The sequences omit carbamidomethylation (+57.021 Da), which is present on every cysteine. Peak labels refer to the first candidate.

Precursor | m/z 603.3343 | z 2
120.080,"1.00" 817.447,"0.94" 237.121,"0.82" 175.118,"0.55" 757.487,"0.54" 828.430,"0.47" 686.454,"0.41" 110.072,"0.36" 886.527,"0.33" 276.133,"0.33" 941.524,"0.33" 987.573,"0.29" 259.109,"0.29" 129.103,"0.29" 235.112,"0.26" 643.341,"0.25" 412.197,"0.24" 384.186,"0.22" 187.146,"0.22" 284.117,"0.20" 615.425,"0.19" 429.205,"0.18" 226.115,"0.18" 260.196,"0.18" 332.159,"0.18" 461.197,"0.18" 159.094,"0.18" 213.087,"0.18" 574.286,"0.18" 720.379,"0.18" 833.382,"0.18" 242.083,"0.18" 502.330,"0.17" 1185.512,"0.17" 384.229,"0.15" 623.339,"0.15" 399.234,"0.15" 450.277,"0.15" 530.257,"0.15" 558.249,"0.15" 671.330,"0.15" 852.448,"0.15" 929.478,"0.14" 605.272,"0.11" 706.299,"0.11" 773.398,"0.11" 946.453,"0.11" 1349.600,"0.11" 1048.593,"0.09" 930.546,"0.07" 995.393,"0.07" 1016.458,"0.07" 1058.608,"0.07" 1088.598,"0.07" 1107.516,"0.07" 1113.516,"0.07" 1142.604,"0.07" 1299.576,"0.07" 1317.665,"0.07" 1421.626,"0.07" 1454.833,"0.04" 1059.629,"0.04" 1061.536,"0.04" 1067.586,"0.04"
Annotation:
260.196 → y2 +LK
623.339 → y5 +YAE
720.379 → y6 +P
817.447 → y7 +P
930.546 → y8 +I
1058.608 → y9 +Q
276.133 → b2 +FQ
946.453 → b8
129.103 → y1-18
259.109 → b2-17
332.159 → int. PYA
574.286 → int. PYAEL
120.080 → imm. F
Candidates: {"FQIPPYAELK": "confident, 99%"}
Modified residues: none
Elemental formula: C59H88N12O15
Calculated mass: 1204.6492 Da
Mass error: +4.0 ppm
Intensity explained: 29%
Bonds covered: 6 of 9
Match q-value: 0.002
Protein match: Peptidyl-prolyl cis-trans isomerase FKBP4 (FKBP4, P27124)
Location: 235-244
Species: Oryctolagus cuniculus
Neutral mass: 1204.654 Da
Residues whose order the peaks leave open: Y6-E8, L9-K10

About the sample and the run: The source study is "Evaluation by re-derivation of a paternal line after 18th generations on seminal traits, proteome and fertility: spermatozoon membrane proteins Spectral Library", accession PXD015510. This sample is of Oryctolagus cuniculus cuniculus origin. Conditions of this sample: strain: paternal line R; material: spermatozoa. Protein cleavage by trypsin. Instrument used: TripleTOF 5600.